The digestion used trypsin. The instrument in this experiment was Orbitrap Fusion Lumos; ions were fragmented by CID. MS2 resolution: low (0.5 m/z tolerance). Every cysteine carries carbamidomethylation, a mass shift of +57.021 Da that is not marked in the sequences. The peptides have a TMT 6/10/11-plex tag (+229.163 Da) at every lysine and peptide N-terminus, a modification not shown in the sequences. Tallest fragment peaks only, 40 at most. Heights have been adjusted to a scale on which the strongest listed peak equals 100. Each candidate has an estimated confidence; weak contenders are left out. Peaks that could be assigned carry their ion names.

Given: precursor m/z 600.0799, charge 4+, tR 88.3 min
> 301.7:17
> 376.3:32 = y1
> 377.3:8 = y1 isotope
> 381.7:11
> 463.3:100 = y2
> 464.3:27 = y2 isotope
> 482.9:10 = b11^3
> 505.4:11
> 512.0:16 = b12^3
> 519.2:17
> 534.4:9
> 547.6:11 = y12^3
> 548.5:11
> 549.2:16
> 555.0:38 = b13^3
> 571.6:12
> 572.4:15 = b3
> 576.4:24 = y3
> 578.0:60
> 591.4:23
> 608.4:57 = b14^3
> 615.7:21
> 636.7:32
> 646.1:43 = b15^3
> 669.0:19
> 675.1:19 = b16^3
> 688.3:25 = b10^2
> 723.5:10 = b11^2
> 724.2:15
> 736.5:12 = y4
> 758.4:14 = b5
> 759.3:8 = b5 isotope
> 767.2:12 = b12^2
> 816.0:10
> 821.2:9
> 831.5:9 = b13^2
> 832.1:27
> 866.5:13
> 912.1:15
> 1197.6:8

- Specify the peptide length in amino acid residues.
  It contains 17 residues.

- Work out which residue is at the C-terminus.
  Lysine (K)

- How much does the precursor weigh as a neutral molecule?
  Taking the proton mass 1.00728 off the m/z and then multiplying by 4 gives 2396.290 Da.

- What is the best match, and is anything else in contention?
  {"NLDADLLRPHASECISK": "very high"}

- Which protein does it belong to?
  Isoform 2 of HBS1-like protein (HBS1L, Q9Y450-2), residues 257 to 273.

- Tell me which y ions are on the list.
  y1, y2, y3, y4 and y12.

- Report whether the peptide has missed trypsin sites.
  No missed cleavages.

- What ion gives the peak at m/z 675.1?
  The annotation at m/z 675.1 is b16^3, which stands for the first 16 residues (NLDADLLRPHASECIS), charge 3+.